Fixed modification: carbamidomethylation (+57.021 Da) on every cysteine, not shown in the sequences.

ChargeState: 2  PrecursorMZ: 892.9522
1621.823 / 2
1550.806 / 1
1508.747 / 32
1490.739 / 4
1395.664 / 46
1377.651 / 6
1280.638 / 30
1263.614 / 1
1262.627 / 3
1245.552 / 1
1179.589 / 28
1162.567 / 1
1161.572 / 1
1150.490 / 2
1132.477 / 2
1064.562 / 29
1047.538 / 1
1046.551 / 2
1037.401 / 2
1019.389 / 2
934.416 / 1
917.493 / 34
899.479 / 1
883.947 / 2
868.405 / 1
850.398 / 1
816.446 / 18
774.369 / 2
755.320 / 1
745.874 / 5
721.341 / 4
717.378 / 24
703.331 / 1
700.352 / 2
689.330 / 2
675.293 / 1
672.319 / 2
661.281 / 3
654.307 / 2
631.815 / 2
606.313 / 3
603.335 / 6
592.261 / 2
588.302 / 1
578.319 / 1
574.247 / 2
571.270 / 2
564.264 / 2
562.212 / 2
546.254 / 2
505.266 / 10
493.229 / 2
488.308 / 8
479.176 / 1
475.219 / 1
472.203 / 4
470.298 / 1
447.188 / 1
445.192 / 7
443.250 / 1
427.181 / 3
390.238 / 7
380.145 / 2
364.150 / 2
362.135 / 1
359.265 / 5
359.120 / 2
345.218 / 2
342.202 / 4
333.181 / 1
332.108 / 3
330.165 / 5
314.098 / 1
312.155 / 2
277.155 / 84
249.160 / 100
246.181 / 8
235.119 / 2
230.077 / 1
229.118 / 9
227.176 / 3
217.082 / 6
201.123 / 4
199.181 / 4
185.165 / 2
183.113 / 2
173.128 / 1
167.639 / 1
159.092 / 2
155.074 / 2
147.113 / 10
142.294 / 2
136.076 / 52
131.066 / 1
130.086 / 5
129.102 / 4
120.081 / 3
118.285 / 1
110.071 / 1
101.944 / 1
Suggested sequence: YLLDTDFTVNDELVK
How sure: 0.99
Molecular formula: C81H125N17O28; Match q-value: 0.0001; Observed mass: 1783.890 Da; Order not shown by the fragments: none
Annotated peaks:
* 120.081 = immonium F
* 129.102 = y1-H2O
* 130.086 = y1-NH3
* 136.076 = immonium Y
* 147.113 = y1
* 173.128 = int TV-CO
* 183.113 = int TV-H2O
* 199.181 = int LL-CO
* 201.123 = int TV
* 217.082 = int DT
* 227.176 = int LL
* 229.118 = int LD
* 230.077 = int ND
* 246.181 = y2
* 249.160 = a2
* 277.155 = b2
* 312.155 = int LDT-H2O
* 314.098 = int DTD-H2O
* 330.165 = int LDT
* 332.108 = int DTD
* 342.202 = int LLD
* 359.120 = int NDE
* 359.265 = y3
* 364.150 = int TDF
* 390.238 = b3
* 443.250 = int LLDT
* 445.192 = int LDTD
* 470.298 = y4-H2O
* 472.203 = int NDEL
* 479.176 = int DTDF
* 488.308 = y4
* 505.266 = b4
* 578.319 = a5
* 588.302 = b5-H2O
* 603.335 = y5
* 606.313 = b5
* 631.815 = y11-H2O(2+)
* 689.330 = y12-H2O(2+)
* 700.352 = y6-NH3
* 703.331 = b6-H2O
* 717.378 = y6
* 721.341 = b6
* 745.874 = y13-H2O(2+)
* 816.446 = y7
* 850.398 = b7-H2O
* 868.405 = b7
* 883.947 = prec-H2O(2+)
* 899.479 = y8-H2O
* 917.493 = y8
* 1046.551 = y9-H2O
* 1047.538 = y9-NH3
* 1064.562 = y9
* 1161.572 = y10-H2O
* 1162.567 = y10-NH3
* 1179.589 = y10
* 1262.627 = y11-H2O
* 1263.614 = y11-NH3
* 1280.638 = y11
* 1377.651 = y12-H2O
* 1395.664 = y12
* 1490.739 = y13-H2O
* 1508.747 = y13
* 1621.823 = y14

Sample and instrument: Peptides were generated by digestion with trypsin. Spectra were acquired by HCD fragmentation; the instrument was Orbitrap Exploris 480.